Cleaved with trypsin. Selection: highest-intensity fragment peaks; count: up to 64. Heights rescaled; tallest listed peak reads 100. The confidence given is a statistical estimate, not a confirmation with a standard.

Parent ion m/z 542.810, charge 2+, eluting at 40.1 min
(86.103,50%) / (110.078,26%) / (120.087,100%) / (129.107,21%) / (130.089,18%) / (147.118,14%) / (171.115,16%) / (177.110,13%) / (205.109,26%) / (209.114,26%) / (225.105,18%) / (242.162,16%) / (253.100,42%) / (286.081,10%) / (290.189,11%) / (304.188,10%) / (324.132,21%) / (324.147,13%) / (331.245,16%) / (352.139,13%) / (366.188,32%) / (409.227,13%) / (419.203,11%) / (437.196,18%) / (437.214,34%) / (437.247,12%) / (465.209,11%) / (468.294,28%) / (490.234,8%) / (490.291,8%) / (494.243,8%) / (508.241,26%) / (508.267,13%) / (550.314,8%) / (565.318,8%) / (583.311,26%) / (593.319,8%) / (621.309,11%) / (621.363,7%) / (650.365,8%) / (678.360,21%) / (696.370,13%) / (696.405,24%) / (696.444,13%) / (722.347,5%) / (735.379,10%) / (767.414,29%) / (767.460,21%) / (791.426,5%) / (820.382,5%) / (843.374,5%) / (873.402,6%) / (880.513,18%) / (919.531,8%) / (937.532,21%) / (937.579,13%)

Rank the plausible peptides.
FGLALDHALK
ID confidence: 99%
Next best: -

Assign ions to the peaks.
437.214 int ALDH, 468.294 y4+, 583.311 y5+, 696.405 y6+, 324.132 int DHA, 767.460 y7+, 937.532 y9+, 130.089 y1-NH3+, 880.513 y8+, 331.245 y3+, 147.118 y1+, 290.189 a3+, 565.318 y5-H2O+, 919.531 y9-H2O+

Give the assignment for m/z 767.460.
m/z 767.460: y7+, the last 7 residues (ALDHALK), charge 1+.

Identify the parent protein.
tRNA-specific 2-thiouridylase MnmA (mnmA, O25893, Helicobacter pylori), residues 98 to 107.

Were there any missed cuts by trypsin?
There are none.